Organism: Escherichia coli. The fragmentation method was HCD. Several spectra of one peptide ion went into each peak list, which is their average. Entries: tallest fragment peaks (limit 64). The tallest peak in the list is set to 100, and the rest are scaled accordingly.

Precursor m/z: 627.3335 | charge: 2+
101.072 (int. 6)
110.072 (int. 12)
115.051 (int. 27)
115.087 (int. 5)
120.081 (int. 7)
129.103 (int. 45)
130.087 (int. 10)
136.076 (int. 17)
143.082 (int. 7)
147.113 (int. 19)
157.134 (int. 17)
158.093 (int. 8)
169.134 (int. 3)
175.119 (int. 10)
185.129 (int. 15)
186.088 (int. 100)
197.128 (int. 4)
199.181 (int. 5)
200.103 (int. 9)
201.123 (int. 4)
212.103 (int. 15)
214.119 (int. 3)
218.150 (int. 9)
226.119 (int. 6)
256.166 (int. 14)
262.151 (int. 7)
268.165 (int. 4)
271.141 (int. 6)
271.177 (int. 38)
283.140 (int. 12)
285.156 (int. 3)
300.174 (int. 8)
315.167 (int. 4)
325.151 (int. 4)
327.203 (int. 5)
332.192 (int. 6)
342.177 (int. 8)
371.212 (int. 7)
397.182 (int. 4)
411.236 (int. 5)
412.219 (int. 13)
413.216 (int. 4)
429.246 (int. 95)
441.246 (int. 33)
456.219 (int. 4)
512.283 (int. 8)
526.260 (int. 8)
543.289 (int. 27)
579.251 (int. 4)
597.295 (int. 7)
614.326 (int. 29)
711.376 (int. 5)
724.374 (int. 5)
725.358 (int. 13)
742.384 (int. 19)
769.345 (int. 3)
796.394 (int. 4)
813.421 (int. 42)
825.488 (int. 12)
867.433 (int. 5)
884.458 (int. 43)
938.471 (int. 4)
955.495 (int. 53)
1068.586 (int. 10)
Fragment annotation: 101.072 immonium Q, 115.051 b1, 115.087 int AA-CO, 129.103 y1-H2O, 130.087 y1-NH3, 143.082 int AA, 147.113 y1, 157.134 int AI-CO, 158.093 a2, 185.129 int AI, 186.088 b2, 200.103 int AQ, 201.123 y2-NH3, 212.103 int NP, 214.119 int AAA, 218.150 y2, 256.166 int AIA, 271.141 int AAQ, 271.177 a3, 283.140 int ANP, 315.167 y3-NH3, 327.203 int AIAA, 332.192 y3, 342.177 int AAAQ, 397.182 int ANPN, 411.236 y4-H2O, 412.219 y4-NH3, 413.216 y4-NH3 isotope, 429.246 y4, 441.246 b5, 512.283 b6, 526.260 y5-NH3, 543.289 y5, 597.295 y6-NH3, 614.326 y6, 711.376 b8, 725.358 y7-NH3, 742.384 y7, 796.394 y8-NH3, 813.421 y8, 867.433 y9-NH3, 884.458 y9, 938.471 y10-NH3, 955.495 y10, 1068.586 y11
Peptide call: [Carbamyl]-AAIAAAQANPNAK [confident]
Mods: carbamylation on the N-terminus
Formula: C52H88N18O18
Intensity explained: 87%
Organism: Escherichia coli
Residues whose order the peaks leave open: none